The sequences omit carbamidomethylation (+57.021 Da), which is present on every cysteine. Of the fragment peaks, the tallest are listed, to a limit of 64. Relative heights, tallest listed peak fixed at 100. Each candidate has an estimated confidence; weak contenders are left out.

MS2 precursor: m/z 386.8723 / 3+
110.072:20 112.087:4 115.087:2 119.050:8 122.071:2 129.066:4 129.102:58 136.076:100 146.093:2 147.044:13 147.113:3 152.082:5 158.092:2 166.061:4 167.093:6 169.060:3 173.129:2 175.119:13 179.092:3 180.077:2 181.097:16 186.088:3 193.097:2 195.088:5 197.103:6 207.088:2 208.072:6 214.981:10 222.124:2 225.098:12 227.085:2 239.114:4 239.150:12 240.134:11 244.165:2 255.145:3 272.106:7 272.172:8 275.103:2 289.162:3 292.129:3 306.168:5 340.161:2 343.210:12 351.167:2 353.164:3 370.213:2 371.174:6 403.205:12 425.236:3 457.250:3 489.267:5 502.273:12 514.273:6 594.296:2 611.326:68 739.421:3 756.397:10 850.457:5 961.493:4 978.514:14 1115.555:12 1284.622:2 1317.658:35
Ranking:
1) YQQKPGNAPR | 99%
Modifications: none
Calculated monoisotopic mass: 1157.5942 Da
Bonds covered: 8 of 9
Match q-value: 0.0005
Precursor neutral mass: 1157.595 Da
Peak assignments:
112.087	immonium R-NH3
136.076	immonium Y
158.092	y(1)-NH3
175.119	y(1)
186.088	int(NA)
255.145	y(2)-NH3
272.172	y(2)
275.103	b(2)-NH3
292.129	b(2)
306.168	y(6)^2
340.161	int(PGNA)
343.210	y(3)
370.213	y(7)^2
457.250	y(4)
514.273	y(5)
594.296	y(6)-NH3
611.326	y(6)
739.421	y(7)
850.457	y(8)-NH3
978.514	y(9)-NH3

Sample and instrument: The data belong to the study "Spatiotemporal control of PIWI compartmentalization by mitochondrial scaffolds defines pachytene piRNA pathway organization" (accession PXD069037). Species: Mus musculus. Sample details: material: testis; genotype: wild type; time: adult; extract: immunoprecipitate. The peptides result from digestion with trypsin. These spectra were measured on Q Exactive. These are deconvoluted peaks, so an ion of higher charge, the precursor included, can appear at its 1+ m/z.